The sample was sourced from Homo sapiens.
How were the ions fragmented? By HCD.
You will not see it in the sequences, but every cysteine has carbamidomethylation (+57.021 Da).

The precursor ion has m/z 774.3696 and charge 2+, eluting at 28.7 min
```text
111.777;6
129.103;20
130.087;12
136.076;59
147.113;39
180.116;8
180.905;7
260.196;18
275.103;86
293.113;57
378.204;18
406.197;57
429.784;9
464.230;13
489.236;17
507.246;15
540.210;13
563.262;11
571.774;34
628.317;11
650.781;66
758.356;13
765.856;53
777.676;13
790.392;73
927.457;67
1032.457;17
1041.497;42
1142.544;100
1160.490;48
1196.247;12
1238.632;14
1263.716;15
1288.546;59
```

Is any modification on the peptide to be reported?
Affirmative: acetylation on the N-terminus.

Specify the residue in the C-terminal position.
K, lysine.

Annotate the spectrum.
mz,ion
129.103,y_1-H2O
130.087,y_1-NH3
136.076,Imm-Y
147.113,y_1
260.196,y_2
275.103,b_2-H2O
293.113,b_2
378.204,a_3
406.197,b_3
464.230,y_8^2
489.236,b_4-H2O
507.246,b_4
563.262,y_10-NH3^2
571.774,y_10^2
628.317,y_11^2
758.356,b_6
765.856,prec-NH3^2
790.392,y_7
927.457,y_8
1041.497,y_9
1142.544,y_10
1160.490,b_10
1288.546,b_11

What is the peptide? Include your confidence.
1. [Acetyl]-SYITNHGSEEQIK [99%]